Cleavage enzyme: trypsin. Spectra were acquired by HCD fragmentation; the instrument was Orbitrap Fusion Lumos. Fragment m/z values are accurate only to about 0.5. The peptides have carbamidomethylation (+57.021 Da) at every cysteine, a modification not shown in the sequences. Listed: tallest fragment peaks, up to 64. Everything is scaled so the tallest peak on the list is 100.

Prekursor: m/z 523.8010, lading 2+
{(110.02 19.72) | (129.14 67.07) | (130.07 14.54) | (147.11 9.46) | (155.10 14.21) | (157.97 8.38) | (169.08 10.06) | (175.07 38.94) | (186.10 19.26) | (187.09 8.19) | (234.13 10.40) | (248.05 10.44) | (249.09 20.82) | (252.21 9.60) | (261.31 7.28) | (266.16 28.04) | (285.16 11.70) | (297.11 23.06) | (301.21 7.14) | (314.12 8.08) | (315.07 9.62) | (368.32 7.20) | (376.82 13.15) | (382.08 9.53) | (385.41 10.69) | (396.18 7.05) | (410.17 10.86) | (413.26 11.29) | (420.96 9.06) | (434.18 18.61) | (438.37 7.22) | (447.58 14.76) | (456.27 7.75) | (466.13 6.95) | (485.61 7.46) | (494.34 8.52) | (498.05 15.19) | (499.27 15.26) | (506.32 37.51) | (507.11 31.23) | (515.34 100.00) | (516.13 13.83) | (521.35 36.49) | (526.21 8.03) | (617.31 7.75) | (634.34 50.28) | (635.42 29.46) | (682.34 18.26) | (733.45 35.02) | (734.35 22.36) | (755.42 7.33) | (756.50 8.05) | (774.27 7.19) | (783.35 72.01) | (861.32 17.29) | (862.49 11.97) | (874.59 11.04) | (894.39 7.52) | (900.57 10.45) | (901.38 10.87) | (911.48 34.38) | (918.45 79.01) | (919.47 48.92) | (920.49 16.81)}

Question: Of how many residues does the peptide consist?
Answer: 10 residues.

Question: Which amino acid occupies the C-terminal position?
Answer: R (arginine).

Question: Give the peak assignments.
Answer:
175.07 → y1
434.18 → y4
521.35 → y5
261.31 → y5++
634.34 → y6
733.45 → y7
861.32 → y8
918.45 → y9
186.10 → b2
314.12 → b3
413.26 → b4
526.21 → b5
617.31 → y6-NH3
169.08 → b2-NH3
297.11 → b3-NH3
396.18 → b4-NH3
783.35 → b8-H2O
157.97 → y1-NH3 or a2
862.49 → y8 13C
919.47 → y9 13C

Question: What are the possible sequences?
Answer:
1. KGQVLSTSAR (prob. 99%)